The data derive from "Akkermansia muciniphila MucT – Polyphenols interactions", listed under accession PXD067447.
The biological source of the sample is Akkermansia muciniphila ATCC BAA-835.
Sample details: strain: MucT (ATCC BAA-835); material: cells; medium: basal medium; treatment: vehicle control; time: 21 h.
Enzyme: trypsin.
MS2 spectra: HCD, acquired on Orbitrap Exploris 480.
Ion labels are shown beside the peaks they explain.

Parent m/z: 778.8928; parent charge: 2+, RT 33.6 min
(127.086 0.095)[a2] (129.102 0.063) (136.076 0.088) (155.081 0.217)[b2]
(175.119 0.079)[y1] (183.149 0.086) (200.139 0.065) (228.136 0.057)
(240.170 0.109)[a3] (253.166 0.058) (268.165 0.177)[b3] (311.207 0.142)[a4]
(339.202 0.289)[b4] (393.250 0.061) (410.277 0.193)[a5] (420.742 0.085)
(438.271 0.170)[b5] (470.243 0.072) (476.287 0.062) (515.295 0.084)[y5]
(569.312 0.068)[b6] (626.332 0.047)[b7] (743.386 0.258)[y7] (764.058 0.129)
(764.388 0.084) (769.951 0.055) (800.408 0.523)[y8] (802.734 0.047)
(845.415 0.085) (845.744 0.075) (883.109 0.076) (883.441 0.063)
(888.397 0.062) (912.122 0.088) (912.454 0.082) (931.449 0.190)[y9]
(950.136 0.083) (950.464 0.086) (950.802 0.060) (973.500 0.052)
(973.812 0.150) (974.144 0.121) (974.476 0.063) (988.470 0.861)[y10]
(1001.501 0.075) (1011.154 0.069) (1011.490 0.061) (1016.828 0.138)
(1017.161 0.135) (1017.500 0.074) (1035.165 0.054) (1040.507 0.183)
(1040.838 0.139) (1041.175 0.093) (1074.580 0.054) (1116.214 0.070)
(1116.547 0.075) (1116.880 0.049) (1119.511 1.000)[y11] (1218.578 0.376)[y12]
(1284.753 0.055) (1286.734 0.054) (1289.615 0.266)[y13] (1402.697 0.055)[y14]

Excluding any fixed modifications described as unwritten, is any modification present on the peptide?
Modifications to report: none.

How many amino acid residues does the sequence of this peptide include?
16 residues.

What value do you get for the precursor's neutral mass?
1555.771 Da, the result of (m/z minus 1.00728) times 2.

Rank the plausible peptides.
1. GPIAVMGMGPMGPVSR | 99%

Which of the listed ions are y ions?
y1, y5, y7, y8, y9, y10, y11, y12, y13 and y14.

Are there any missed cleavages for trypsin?
None.

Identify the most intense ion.
m/z 1119.511 is due to y11, that is, the last 11 residues (MGMGPMGPVSR), charge 1+.